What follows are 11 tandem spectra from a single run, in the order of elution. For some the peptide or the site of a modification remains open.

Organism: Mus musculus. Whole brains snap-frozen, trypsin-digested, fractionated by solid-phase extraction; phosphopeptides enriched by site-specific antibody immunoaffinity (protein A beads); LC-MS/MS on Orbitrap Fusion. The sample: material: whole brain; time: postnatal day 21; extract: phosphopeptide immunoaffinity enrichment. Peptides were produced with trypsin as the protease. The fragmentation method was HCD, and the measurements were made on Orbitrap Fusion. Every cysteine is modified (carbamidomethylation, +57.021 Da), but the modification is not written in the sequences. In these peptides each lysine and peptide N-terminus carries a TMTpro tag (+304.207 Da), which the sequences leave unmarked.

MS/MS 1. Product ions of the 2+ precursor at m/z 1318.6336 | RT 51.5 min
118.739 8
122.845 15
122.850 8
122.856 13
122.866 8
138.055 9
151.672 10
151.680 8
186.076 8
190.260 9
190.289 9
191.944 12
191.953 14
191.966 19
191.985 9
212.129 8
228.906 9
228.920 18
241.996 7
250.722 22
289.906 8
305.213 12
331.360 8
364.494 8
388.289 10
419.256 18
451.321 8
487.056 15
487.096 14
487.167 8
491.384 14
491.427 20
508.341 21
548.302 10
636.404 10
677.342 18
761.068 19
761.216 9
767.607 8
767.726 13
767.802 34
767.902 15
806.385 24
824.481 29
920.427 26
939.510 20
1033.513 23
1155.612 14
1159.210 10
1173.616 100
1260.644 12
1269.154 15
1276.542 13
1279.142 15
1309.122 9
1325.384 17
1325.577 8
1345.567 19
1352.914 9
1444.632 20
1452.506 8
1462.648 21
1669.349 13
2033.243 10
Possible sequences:
* NEEENIY[Phospho]SVPHDSTQGK as its M+1 isotope | high
Molecular formula: C97[13C]14H174N25[15N]4O42P
Matched intensity: 45%
From protein: Rho GTPase-activating protein 35 (Arhgap35, Q91YM2)
Protein's organism: Mus musculus
Peak identities:
305.213  intact tag
419.256  b1
451.321  y1
508.341  y2
548.302  b2
636.404  y3
677.342  b3
806.385  b4
824.481  y5
920.427  b5
939.510  y6
1033.513  b6
1155.612  y8-H2O
1173.616  y8
1269.154  prec-H3PO4++
1276.542  b7
1309.122  prec-H2O++
1345.567  b8-H2O
1444.632  b9-H2O
1462.648  b9

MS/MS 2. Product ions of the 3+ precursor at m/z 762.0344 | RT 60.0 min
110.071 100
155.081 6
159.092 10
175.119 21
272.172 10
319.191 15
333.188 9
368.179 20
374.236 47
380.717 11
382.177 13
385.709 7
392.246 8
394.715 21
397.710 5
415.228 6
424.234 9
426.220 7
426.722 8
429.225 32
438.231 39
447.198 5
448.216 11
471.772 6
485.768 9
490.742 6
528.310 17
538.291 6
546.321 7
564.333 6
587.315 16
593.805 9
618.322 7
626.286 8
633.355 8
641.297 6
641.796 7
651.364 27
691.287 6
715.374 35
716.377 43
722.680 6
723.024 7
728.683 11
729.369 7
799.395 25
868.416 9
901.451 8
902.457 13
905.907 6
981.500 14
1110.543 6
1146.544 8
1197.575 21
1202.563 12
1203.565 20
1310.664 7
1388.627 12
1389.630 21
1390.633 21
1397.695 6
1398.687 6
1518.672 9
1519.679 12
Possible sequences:
* SATSHSISELS[Phospho]PDSEVPR as its M+1 isotope | high
Molecular formula: C86[13C]7H153N24[15N]2O38P
Matched intensity: 48%
From protein: Cadherin EGF LAG seven-pass G-type receptor 3 (Celsr3, Q91ZI0)
Protein's organism: Mus musculus
Peak identities:
110.071  immonium H
175.119  y1
272.172  y2
385.709  b5-H2O++
392.246  b1
394.715  b5++
429.225  b6-H2O++
438.231  b6++
485.768  b7-H2O++
538.291  b8++
546.321  b3-H2O
564.333  b3
587.315  y5
593.805  b9-H2O++
633.355  b4-H2O
651.364  b4
799.395  y7
868.416  y8-H3PO4
981.500  y9-H3PO4
1110.543  y10-H3PO4
1197.575  y11-H3PO4
1310.664  y12-H3PO4
1390.633  y12-H2O
1397.695  y13-H3PO4
1398.687  y13-H3PO4 isotope

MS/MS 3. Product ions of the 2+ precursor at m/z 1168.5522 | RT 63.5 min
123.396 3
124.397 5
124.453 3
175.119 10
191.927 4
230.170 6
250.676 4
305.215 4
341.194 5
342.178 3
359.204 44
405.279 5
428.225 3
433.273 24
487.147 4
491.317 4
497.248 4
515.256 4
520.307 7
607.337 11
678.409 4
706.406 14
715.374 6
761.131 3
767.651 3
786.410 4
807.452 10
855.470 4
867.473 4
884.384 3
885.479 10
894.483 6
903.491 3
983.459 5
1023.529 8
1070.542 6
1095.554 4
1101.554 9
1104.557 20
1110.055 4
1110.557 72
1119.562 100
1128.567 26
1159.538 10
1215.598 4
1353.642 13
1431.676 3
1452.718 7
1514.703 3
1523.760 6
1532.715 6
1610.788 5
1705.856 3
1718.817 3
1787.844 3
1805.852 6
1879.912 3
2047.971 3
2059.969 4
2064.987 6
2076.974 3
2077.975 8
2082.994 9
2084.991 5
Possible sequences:
* QSSVTSQ[Deamidated]SQDVASLSS[Phospho]PSR | fairly high
Molecular formula: C85[13C]7H156N25[15N]2O41P
Matched intensity: 76%
From protein: Calcium-transporting ATPase (Atp2b2, S4R1C4)
Protein's organism: Mus musculus
Peak identities:
175.119  y1
305.215  intact tag
341.194  y3-H2O
342.178  y3-NH3
359.204  y3
405.279  a1
428.225  y4-H3PO4
433.273  b1
515.256  y5-H3PO4
520.307  b2
607.337  b3
678.409  a4
706.406  b4
715.374  y7-H3PO4
786.410  y8-H3PO4
807.452  b5
884.384  y8
885.479  y9-H3PO4
894.483  b6
983.459  y9
1023.529  b7
1110.557  b8
1119.562  prec-H3PO4++
1128.567  y11-H3PO4
1159.538  prec-H2O++
1215.598  y12-H3PO4
1353.642  b10
1431.676  y14-H3PO4
1452.718  b11
1523.760  b12
1532.715  y15-H3PO4
1610.788  b13
1705.856  b14-H2O
1718.817  y17-H3PO4
1805.852  y18-H3PO4
1879.912  b16-H3PO4

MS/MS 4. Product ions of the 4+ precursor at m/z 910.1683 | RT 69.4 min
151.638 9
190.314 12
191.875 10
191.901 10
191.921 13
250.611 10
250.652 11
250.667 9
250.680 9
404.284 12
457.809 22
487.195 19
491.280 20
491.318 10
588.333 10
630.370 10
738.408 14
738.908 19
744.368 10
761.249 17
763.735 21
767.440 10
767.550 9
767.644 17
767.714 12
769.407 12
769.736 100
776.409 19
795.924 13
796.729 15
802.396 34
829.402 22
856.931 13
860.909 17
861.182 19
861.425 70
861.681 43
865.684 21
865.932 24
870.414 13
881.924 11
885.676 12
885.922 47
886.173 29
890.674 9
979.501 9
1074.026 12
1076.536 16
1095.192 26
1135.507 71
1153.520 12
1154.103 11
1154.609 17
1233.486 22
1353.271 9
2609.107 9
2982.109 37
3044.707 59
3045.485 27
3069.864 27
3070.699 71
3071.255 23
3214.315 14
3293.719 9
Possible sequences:
* VSDS[Phospho]ESEDPPRPQ[Deamidated]AS[Phospho]DSESEELPKPR | low
* VSDS[Phospho]ESEDPPRPQAS[Phospho]DSESEELPKPR as its M+1 isotope | very low
* VSDSES[Phospho]EDPPRPQAS[Phospho]DSESEELPKPR as its M+1 isotope | very low
From protein: Protein IWS1 homolog (Iws1, Q8C1D8)
Protein's organism: Mus musculus
Peak identities (first sequence):
404.284  b1
457.809  y5++
491.318  b2
588.333  b3-H2O
630.370  y8++
738.408  y10++
738.908  y10++ isotope
795.924  y11++
802.396  y18+++
870.414  y12-H2O++
885.676  prec-H3PO4++++
885.922  prec-H3PO4++++ isotope
886.173  prec-H3PO4++++ 2nd isotope
1135.507  b8-H3PO4
1154.103  y18-H3PO4++
1154.609  y18-H3PO4++ isotope
1233.486  b8

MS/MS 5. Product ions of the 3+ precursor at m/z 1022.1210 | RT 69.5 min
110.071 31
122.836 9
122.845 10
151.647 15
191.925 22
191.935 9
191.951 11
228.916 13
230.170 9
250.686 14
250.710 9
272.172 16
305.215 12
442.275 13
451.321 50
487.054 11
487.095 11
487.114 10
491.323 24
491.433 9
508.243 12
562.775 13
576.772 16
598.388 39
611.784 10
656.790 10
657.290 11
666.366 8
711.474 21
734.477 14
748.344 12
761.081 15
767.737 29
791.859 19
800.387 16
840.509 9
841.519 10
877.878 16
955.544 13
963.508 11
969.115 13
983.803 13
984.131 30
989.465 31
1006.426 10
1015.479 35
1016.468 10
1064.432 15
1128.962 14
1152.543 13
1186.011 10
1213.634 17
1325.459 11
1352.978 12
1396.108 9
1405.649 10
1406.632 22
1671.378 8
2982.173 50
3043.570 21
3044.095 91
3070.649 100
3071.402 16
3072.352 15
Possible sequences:
* HN[Deamidated]QDS[Phospho]QHCSLSGDEEDELFK | low
* HNQ[Deamidated]DS[Phospho]QHCSLSGDEEDELFK | very low
From protein: FK506-binding protein 15 (Fkbp15, Q6P9Q6)
Protein's organism: Mus musculus
Peak identities (first sequence):
110.071  immonium H
305.215  intact tag
442.275  b1
451.321  y1
598.388  y2
711.474  y3
800.387  b4
840.509  y4
841.519  y4 isotope
955.544  y5
989.465  prec-H3PO4+++
1006.426  b15-H3PO4++
1213.634  y7

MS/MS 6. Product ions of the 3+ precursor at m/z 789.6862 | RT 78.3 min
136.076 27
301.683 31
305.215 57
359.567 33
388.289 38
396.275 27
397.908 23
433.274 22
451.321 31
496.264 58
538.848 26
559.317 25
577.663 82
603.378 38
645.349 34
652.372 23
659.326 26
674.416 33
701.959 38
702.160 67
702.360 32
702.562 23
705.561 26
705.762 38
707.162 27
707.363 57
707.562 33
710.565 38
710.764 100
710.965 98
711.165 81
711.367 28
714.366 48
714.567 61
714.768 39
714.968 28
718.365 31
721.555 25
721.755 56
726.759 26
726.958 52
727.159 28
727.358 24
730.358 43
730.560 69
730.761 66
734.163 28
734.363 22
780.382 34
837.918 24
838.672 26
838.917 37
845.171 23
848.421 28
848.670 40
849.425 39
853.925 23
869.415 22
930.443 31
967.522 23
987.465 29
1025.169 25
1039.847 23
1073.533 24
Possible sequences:
* LANALS[Phospho]EDT[Phospho]GPSSYPSHR as its M+1 isotope | medium
Peak identities:
136.076  immonium Y
305.215  intact tag
496.264  y4
603.378  b3
659.326  y5
674.416  b4
930.443  y8
987.465  y9

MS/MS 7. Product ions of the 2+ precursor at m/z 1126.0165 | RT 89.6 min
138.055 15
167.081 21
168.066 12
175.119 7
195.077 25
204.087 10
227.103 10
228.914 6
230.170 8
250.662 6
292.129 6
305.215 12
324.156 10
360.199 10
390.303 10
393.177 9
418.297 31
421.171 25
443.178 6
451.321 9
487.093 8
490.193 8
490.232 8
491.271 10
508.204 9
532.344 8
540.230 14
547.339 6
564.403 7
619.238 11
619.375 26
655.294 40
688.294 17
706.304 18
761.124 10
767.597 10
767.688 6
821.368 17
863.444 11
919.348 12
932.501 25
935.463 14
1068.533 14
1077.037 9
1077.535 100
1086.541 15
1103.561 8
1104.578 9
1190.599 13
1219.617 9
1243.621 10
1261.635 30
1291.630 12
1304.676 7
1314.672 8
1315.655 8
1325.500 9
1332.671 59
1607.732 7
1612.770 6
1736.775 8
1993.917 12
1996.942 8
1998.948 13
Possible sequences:
* LGGSPTN[Deamidated]GNSAAPS[Phospho]PPESEP | fairly high
Molecular formula: C85[13C]7H145N22[15N]2O39P
Matched intensity: 41%
From protein: Diphosphoinositol polyphosphate phosphohydrolase 3-alpha (Nudt10, P0C027)
Protein's organism: Mus musculus
Peak identities:
227.103  y2-H2O
305.215  intact tag
324.156  PPE internal
390.303  a1
418.297  b1
443.178  y4-H2O
532.344  b3
540.230  y5-H2O
619.375  b4
655.294  y6
821.368  y8-H3PO4
919.348  y8
932.501  b7
1086.541  b9-NH3
1103.561  b9
1190.599  b10
1243.621  b11-H2O
1261.635  b11
1304.676  a12
1314.672  b12-H2O
1315.655  b12-NH3
1332.671  b12

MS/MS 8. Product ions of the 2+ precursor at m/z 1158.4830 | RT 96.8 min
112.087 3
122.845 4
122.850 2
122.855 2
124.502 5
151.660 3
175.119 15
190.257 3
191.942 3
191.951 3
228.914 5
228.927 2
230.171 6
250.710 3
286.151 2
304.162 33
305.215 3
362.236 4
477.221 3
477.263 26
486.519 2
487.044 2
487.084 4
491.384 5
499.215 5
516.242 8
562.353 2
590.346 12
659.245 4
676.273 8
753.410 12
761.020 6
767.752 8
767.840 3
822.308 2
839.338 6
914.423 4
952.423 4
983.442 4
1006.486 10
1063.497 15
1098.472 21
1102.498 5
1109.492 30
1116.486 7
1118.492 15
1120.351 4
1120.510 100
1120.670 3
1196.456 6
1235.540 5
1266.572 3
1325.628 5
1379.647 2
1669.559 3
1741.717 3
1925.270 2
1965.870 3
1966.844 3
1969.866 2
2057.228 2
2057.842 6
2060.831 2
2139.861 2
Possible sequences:
* GDIYCS[Phospho]DPALYCPDER as its M+1 isotope | high
Molecular formula: C89[13C]7H145N22[15N]2O36PS2
Matched intensity: 53%
From protein: Brain-enriched guanylate kinase-associated protein (Begain, Q68EF6)
Protein's organism: Mus musculus
Peak identities:
112.087  immonium R-NH3
175.119  y1
286.151  y2-H2O
304.162  y2
305.215  intact tag
362.236  b1
477.263  b2
499.215  y4-NH3
516.242  y4
562.353  a3
590.346  b3
659.245  y5-NH3
676.273  y5
753.410  b4
822.308  y6-NH3
839.338  y6
952.423  y7
1102.498  y9-H2O
1120.510  y9
1235.540  y10

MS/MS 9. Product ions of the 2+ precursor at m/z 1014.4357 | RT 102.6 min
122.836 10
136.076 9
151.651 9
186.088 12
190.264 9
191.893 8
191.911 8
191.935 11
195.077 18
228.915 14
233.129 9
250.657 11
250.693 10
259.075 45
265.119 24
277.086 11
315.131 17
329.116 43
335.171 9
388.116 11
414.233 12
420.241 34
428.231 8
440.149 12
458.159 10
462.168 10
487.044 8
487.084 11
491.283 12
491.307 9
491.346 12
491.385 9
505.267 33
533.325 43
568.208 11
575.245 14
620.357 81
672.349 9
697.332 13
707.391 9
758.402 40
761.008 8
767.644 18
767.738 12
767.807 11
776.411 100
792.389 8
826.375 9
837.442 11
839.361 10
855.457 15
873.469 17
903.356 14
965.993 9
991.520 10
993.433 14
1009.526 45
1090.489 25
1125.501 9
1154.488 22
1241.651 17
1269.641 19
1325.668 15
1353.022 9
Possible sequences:
* DLSSS[Phospho]PPGPYGQEM[Oxidation]Y | high
Molecular formula: C79[13C]7H128N17[15N]2O33PS
Matched intensity: 46%
From protein: 5'-AMP-activated protein kinase subunit beta-2 (Prkab2, Q6PAM0)
Protein's organism: Mus musculus
Peak identities:
136.076  immonium Y
265.119  y2-CH4SO
315.131  GQE internal
329.116  y2
420.241  b1
440.149  y3-H2O
458.159  y3
462.168  GQEM[Oxidation] internal
533.325  b2
568.208  y4-H2O
575.245  PYGQE internal
620.357  b3
707.391  b4
776.411  b5-H3PO4
839.361  y7-CH4SO
873.469  b6-H3PO4
903.356  y7
993.433  y9-CH4SO
1090.489  y10-CH4SO
1154.488  y10

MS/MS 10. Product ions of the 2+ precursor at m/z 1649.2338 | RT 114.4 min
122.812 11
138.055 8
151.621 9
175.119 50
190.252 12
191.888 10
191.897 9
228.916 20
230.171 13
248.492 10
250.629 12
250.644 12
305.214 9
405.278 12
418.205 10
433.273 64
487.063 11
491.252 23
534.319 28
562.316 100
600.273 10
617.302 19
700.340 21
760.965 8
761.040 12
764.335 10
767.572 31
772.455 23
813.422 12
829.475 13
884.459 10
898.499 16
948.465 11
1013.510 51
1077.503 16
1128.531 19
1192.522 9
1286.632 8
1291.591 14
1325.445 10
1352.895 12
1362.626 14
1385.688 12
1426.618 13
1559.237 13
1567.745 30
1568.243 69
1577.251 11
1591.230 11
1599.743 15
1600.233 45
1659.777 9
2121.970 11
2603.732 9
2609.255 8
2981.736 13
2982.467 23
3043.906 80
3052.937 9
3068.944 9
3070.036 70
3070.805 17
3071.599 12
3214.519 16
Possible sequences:
* QEPLGS[Phospho]DSEGVNCLAYDEAIM[Oxidation]AQQDR as its M+1 isotope | fairly high
* QEPLGSDS[Phospho]EGVNCLAYDEAIM[Oxidation]AQQDR as its M+1 isotope | very low
Molecular formula: C126[13C]7H212N35[15N]2O54PS2
Matched intensity: 47%
From protein: Ubiquitin thioesterase OTUB1 (Otub1, Q7TQI3)
Protein's organism: Mus musculus
Peak identities (first sequence):
175.119  y1
305.214  intact tag
405.278  a1
418.205  y3
433.273  b1
534.319  a2
562.316  b2
600.273  y5-NH3
617.302  y5
700.340  y6-CH4SO
764.335  y6
772.455  b4
813.422  y7-CH4SO
829.475  b5
884.459  y8-CH4SO
898.499  b6-H3PO4
948.465  y8
1077.503  y9
1128.531  y10-CH4SO
1192.522  y10
1286.632  b10-H3PO4
1291.591  y11-CH4SO
1362.626  y12-CH4SO
1385.688  b11-H3PO4
1426.618  y12
1599.743  prec-H3PO4++
1600.233  prec-H3PO4++ isotope
1659.777  b13-H3PO4
2121.970  b17-H3PO4

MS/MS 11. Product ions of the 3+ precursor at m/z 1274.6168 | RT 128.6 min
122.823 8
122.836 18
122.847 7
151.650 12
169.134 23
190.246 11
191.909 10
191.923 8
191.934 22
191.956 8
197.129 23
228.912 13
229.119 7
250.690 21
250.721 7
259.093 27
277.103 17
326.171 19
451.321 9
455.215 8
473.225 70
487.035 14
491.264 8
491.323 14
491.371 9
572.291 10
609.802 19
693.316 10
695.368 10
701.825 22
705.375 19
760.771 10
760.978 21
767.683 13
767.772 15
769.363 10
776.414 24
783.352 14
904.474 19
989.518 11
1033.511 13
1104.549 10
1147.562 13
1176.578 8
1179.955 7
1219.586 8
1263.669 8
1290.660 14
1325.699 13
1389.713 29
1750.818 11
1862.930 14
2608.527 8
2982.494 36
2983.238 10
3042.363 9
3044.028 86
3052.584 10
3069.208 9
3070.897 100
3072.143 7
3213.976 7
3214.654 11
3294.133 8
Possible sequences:
* AEEAAQENAS[Phospho]DYLAIPSENKENSVVPVEE as its M+1 isotope | medium
* AEEAAQENAS[Phospho]DYLAIPSENKEN[Deamidated]SVVPVEE | very low
* AEEAAQENAS[Phospho]DYLAIPSEN[Deamidated]KENSVVPVEE | very low
From protein: Sodium channel regulatory subunit beta-3 (Scn3b, Q8BHK2)
Protein's organism: Mus musculus
Peak identities (first sequence):
259.093  y2-H2O
277.103  y2
326.171  PVE internal
455.215  y4-H2O
473.225  y4
572.291  y5
705.375  b4
776.414  b5
904.474  b6
989.518  PSENKE internal
1033.511  b7
1147.562  b8
1862.930  b15-H3PO4